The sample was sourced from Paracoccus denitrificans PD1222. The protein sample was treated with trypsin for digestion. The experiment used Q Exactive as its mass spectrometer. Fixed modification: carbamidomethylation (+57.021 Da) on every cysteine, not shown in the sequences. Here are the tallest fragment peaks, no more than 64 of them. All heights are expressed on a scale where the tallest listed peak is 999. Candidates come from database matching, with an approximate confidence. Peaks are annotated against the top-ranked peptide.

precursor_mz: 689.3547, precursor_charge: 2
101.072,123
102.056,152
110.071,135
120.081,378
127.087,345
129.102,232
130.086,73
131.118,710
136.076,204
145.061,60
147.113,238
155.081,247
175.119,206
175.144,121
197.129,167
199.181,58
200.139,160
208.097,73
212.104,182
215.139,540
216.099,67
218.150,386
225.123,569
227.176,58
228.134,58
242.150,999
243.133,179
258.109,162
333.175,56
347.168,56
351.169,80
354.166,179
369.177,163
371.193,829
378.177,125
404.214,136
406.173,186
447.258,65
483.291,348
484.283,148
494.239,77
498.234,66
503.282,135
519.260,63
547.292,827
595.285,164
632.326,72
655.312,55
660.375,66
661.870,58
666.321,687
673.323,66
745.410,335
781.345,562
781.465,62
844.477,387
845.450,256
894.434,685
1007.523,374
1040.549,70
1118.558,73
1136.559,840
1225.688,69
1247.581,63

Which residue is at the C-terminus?
Aspartate, D.

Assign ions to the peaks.
347.17 [y3] | 494.24 [y4] | 595.29 [y5] | 666.32 [y6] | 781.35 [y7] | 894.43 [y8] | 1007.52 [y9] | 1136.56 [y10] | 242.15 [b2] | 371.19 [b3] | 484.28 [b4] | 1118.56 [y10-H2O] | 1247.58 [y11-NH3] | 225.12 [b2-NH3] | 354.17 [b3-NH3] | 199.18 [internal IL-CO] | 215.14 [internal EI-CO] | 227.18 [internal IL] | 243.13 [internal EI] | 258.11 [internal QE] | 101.07 [Q immonium] | 102.06 [E immonium] | 120.08 [F immonium]

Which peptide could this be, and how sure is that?
LQEILDATFGRD 99%